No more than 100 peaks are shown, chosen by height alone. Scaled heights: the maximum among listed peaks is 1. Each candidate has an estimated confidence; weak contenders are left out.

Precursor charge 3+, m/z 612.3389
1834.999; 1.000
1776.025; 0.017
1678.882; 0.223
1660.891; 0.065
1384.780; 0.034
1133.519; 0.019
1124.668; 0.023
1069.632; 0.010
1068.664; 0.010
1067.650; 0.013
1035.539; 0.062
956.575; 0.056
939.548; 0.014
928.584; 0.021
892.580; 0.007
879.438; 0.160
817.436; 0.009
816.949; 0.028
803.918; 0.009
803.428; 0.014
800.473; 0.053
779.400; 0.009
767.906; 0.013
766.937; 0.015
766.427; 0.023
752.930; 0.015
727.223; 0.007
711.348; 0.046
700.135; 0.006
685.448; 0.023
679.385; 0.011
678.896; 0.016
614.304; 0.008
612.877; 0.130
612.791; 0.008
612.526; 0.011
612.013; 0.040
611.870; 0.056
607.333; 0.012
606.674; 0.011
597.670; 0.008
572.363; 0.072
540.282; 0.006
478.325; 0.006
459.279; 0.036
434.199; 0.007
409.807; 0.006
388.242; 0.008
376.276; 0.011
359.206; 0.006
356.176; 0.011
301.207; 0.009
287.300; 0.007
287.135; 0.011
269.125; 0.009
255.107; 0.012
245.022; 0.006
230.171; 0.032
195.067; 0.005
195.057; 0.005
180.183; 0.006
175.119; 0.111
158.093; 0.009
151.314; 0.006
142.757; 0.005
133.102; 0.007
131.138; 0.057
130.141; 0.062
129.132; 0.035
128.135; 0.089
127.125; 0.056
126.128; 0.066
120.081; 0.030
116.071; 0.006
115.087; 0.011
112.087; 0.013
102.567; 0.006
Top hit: (+229.16)-ASALIDRPAPYFER
Match confidence: 99%
Modifications: a TMT 6/10/11-plex tag on the N-terminus
Intensity explained: 73%
Cleavages seen: 11 of 13
Residues the ladder does not order: P8-A9, P10-Y11
Ion assignments: 1835.00 prec; 879.44 y7; 175.12 y1; 128.14 tag reporter; 572.36 b4; 126.13 tag reporter; 1660.89 b13; 130.14 tag reporter; 1035.54 y8; 131.14 tag reporter; 956.58 b7; 127.13 tag reporter; 800.47 b6; 711.35 y5; 459.28 b3; 129.13 tag reporter; 1384.78 b11; 230.17 intact tag; 120.08 imm(F); 685.45 b5; 766.43 b12^2; 1124.67 b9; 928.58 a7; 939.55 b7-NH3; 767.91 y13^2; 112.09 imm(R-NH3); 356.18 y5^2; 287.14 y2-NH3; 158.09 y1-NH3; 301.21 b1; 388.24 b2

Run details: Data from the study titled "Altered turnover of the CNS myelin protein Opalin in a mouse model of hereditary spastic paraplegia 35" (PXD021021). The sample derives from Mus musculus. The study asks how loss of fatty acid 2-hydroxylase (FA2H), the cause of spastic paraplegia 35, changes the protein make-up of central nervous system myelin. Brain myelin from wild-type and FA2H knockout mice aged 6, 13 and 17 months was compared by TMT-labelled quantitative proteomics. Recorded for this sample: material: brain myelin; mixed conditions: wild type and FA2H knockout at 6, 13 and 17 months. Proteins were proteolysed with trypsin. Measurements were performed with LTQ Orbitrap Velos as the instrument. Peaks come from MaxQuant's processed lists, in which most multiply charged fragments are given as 1+.